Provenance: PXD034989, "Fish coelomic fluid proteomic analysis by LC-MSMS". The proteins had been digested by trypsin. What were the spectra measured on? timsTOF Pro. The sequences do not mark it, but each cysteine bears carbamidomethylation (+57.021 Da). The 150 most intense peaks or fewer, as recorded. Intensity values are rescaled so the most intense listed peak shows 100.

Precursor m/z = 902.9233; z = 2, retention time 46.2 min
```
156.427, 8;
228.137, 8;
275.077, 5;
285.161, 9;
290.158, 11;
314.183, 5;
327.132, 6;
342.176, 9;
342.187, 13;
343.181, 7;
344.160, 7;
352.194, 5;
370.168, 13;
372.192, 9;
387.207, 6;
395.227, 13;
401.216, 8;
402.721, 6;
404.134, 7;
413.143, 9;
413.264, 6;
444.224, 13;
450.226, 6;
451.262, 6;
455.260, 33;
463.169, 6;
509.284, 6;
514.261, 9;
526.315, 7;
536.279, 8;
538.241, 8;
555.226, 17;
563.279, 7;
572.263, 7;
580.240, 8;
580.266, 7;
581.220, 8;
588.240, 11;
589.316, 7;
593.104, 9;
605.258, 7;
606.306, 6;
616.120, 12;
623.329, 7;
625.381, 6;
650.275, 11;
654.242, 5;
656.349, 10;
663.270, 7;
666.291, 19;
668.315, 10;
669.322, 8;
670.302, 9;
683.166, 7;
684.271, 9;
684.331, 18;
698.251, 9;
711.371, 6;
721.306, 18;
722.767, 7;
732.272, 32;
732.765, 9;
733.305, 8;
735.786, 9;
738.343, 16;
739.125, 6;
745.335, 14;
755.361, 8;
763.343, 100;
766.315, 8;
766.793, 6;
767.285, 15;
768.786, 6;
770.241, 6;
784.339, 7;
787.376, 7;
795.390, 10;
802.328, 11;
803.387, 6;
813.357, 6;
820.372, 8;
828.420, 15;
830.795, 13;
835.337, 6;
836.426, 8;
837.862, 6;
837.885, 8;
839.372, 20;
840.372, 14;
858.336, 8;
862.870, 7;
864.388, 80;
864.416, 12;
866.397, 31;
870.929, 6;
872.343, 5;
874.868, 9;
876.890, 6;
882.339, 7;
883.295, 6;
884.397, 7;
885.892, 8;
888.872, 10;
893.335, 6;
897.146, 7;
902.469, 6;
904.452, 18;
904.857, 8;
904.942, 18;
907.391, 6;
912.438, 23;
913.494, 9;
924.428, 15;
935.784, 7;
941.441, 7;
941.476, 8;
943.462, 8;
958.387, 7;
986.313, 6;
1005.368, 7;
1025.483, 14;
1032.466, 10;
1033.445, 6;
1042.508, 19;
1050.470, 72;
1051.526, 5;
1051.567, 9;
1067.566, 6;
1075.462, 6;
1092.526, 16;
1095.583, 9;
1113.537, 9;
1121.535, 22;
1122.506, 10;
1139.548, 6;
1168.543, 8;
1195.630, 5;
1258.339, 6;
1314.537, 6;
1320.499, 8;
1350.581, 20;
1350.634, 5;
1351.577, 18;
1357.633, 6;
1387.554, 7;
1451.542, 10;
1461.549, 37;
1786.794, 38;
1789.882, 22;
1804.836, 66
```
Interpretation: LNNIDNAWTPSEDSTK
How sure: 0.99
Formula: C76H117N21O30
Calculated mass: 1803.8275 Da
Matched intensity: 34%
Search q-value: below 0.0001
Measured neutral mass: 1803.832 Da
Order not fixed by the main ion series: L1-N2, D5-N6, S11-E12, D13-K16
Labelled peaks:
228.137: b(2)
314.183: a(3)
342.176: b(3)
450.226: y(4)
455.260: b(4)
666.291: y(6)
684.331: b(6)
738.343: b(7)-NH3
745.335: y(7)-H2O
755.361: b(7)
763.343: y(7)
837.862: y(15)-NH3++
864.388: y(8)
924.428: b(8)-NH3
941.441: b(8)
1025.483: b(9)-NH3
1032.466: y(9)-H2O
1033.445: y(9)-NH3
1042.508: b(9)
1050.470: y(9)
1121.535: b(10)-H2O
1122.506: b(10)-NH3
1139.548: b(10)
1350.581: y(12)
1351.577: y(12) isotope
1804.836: precursor